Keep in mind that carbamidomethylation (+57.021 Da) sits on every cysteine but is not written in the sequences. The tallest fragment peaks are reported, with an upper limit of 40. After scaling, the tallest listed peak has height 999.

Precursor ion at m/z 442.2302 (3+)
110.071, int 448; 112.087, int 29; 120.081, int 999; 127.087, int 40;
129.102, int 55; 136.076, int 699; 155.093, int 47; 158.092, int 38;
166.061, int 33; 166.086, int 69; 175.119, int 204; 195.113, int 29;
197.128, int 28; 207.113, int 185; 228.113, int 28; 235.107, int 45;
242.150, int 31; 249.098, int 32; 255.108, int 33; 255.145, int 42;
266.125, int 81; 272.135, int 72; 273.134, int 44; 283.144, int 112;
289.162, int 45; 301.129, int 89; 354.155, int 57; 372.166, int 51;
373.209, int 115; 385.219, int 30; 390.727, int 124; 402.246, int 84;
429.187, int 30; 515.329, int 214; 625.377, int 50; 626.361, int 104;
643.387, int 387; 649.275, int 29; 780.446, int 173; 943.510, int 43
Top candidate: FYAYHQLLNR
Certainty: firm
Next best: none close
Theoretical neutral mass: 1323.6724 Da | Precursor mass error: -2.7 ppm | Bonds covered: 7 of 9 | Precursor neutral mass: 1323.669 Da | Termini: one end was not made by the enzyme
Annotation:
110.071, int 448 (imm. H); 112.087, int 29 (imm. R-NH3); 120.081, int 999 (imm. F); 127.087, int 40 (unknown);
129.102, int 55 (unknown); 136.076, int 699 (imm. Y); 155.093, int 47 (unknown); 158.092, int 38 (y1-NH3);
166.061, int 33 (unknown); 166.086, int 69 (unknown); 175.119, int 204 (y1); 195.113, int 29 (unknown);
197.128, int 28 (unknown); 207.113, int 185 (internal-YA-CO); 228.113, int 28 (unknown); 235.107, int 45 (internal-YA);
242.150, int 31 (internal-QL); 249.098, int 32 (unknown); 255.108, int 33 (unknown); 255.145, int 42 (unknown);
266.125, int 81 (internal-HQ); 272.135, int 72 (y2-NH3); 273.134, int 44 (internal-YH-CO); 283.144, int 112 (a2);
289.162, int 45 (y2); 301.129, int 89 (internal-YH); 354.155, int 57 (unknown); 372.166, int 51 (internal-AYH);
373.209, int 115 (unknown); 385.219, int 30 (y3-NH3); 390.727, int 124 (y6++); 402.246, int 84 (y3);
429.187, int 30 (internal-YHQ); 515.329, int 214 (y4); 625.377, int 50 (unknown); 626.361, int 104 (y5-NH3);
643.387, int 387 (y5); 649.275, int 29 (unknown); 780.446, int 173 (y6); 943.510, int 43 (y7)

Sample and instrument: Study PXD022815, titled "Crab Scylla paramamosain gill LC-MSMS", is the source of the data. Source organism: Scylla paramamosain. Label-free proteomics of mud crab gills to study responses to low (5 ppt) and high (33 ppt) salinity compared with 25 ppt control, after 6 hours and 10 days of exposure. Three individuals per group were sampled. Digestion protease: trypsin. Fragment spectra were generated by HCD and measured on Orbitrap Fusion Lumos.